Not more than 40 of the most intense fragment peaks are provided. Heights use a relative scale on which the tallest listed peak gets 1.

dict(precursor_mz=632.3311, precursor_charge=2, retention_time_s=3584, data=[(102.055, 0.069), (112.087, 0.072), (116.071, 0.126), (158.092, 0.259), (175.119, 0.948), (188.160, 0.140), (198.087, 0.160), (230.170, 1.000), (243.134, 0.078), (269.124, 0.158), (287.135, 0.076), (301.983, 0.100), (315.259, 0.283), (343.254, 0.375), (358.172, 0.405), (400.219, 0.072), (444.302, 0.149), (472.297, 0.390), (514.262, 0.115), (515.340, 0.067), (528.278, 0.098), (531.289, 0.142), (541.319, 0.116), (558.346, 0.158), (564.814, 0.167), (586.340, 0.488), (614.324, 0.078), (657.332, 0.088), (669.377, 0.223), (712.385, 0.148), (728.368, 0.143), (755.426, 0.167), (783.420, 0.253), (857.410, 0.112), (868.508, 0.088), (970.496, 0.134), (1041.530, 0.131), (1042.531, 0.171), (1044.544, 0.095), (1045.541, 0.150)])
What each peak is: 102.055: E immonium | 112.087: R-NH3 immonium | 158.092: y1-NH3 | 175.119: y1 | 230.170: intact tag | 243.134: internal LE | 287.135: y2-NH3 | 315.259: a1 | 343.254: b1 | 400.219: y3-NH3 | 444.302: a2 | 472.297: b2 | 514.262: y4-NH3 | 531.289: y4 | 558.346: a3 | 586.340: b3 | 614.324: y5-CH4SO | 669.377: b4-CH4SO | 728.368: y6-CH4SO | 783.420: b5-CH4SO | 857.410: y7-CH4SO
Proposed sequence: [+229.1629]-LENM[+15.9949]NLER (near certain)
Cleavages seen: 5 of 7 | From protein: Vitellogenin-1 (Yp1, P02843) | Protein positions: 58-65 | Observed mass: 1262.648 Da | Order taken from the database: N5-E7

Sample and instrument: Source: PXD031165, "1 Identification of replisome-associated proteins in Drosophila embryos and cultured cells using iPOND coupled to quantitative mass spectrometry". The sample derives from Drosophila melanogaster. The digestion used trypsin. Fragmentation type: HCD.